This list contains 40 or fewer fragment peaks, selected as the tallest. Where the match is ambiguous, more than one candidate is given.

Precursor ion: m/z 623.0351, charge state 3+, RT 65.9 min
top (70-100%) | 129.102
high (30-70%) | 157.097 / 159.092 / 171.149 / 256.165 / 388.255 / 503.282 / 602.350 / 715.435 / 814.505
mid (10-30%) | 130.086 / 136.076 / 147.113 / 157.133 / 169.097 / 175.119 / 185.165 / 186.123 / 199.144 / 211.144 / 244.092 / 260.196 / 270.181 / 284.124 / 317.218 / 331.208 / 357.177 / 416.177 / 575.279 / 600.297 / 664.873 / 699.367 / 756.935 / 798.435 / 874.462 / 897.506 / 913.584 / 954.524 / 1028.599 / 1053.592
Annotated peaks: {"147.113": "y1", "260.196": "y2", "317.218": "y3", "388.255": "y4", "503.282": "y5", "602.350": "y6", "715.435": "y7", "814.505": "y8", "1028.599": "y10", "664.873": "y12(2+)", "756.935": "y14(2+)", "157.097": "b2", "256.165": "b3", "954.524": "b9", "1053.592": "b10", "130.086": "y1-NH3", "129.102": "a2", "171.149": "int VV-CO", "199.144": "int VV", "244.092": "int DAG", "270.181": "int VVA", "357.177": "int DAGL", "416.177": "int DK(cam)D"}
Peptide: GVVVAIDK(cam)DVVLVDAGLK
Match probability: 0.50
Also possible: GVVVAID(cam)KDVVLVDAGLK 0.25; anything else 0.25
These differ only in where the modification sits.
Precursor neutral mass: 1866.083 Da

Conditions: The sample was sourced from Escherichia coli. The protein sample was treated with trypsin for digestion. Instrument: Q Exactive; fragmentation: HCD.